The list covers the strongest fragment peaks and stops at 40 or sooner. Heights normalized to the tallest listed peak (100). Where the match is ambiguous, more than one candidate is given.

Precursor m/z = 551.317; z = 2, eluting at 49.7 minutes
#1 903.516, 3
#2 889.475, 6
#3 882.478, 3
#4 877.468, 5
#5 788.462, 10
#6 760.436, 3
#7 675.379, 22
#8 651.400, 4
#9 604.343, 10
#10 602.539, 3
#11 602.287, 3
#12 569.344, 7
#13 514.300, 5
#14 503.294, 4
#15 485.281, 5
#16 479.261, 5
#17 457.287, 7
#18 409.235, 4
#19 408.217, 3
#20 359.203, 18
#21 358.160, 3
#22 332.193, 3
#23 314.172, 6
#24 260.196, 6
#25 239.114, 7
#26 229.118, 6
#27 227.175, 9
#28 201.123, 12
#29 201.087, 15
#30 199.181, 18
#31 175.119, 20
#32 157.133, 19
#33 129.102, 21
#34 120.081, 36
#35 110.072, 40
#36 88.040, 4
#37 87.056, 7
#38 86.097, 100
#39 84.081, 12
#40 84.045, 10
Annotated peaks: 84.05 E-H2O immonium, 86.10 L/I immonium, 175.12 y1, 201.09 b2, 314.17 b3, 485.28 y4-H2O, 503.29 y4, 604.34 y5, 675.38 y6, 788.46 y7
Hits: {"EALLATSQLR": 0.99}
Bond coverage: 6 of 9
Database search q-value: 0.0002
Neutral mass: 1100.619 Da
Stretches of unproven order: E1-A2, S7-L9

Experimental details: Species: Mus musculus. Enzyme: trypsin. Fragmentation by HCD; spectra measured on Q Exactive HF-X.